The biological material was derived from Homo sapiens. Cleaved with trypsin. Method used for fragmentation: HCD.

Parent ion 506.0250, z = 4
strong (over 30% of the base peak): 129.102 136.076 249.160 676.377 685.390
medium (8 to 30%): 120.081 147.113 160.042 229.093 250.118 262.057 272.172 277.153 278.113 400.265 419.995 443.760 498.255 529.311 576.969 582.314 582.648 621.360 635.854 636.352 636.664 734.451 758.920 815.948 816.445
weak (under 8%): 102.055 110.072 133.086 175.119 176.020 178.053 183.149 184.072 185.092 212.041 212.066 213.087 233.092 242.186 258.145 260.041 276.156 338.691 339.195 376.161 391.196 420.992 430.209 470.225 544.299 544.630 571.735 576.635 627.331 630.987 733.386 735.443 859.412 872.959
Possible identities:
1) LYNNFVNRNPLFEKPR	high
PTMs: none | Formula: C93H141N27O24 | Mass error: +3.3 ppm | Protein's organism: Homo sapiens
Annotated peaks: 175.119 (y1), 272.172 (y2), 400.265 (y3), 529.311 (y4), 676.377 (y5), 338.691 (y5^2), 443.760 (y7^2), 635.854 (y10^2), 685.390 (y11^2), 758.920 (y12^2), 815.948 (y13^2), 544.299 (y13^3), 872.959 (y14^2), 582.314 (y14^3), 636.664 (y15^3), 277.153 (b2), 391.196 (b3), 627.331 (y10-17^2), 249.160 (a2), 229.093 (internal NN), 250.118 (internal YN-28), 258.145 (internal EK), 278.113 (internal YN), 376.161 (internal NNF), 102.055 (imm(E)), 120.081 (imm(F)), 136.076 (imm(Y)), 544.630 (y13^3 isotope), 582.648 (y14^3 isotope), 636.352 (y10^2 isotope), 816.445 (y13^2 isotope)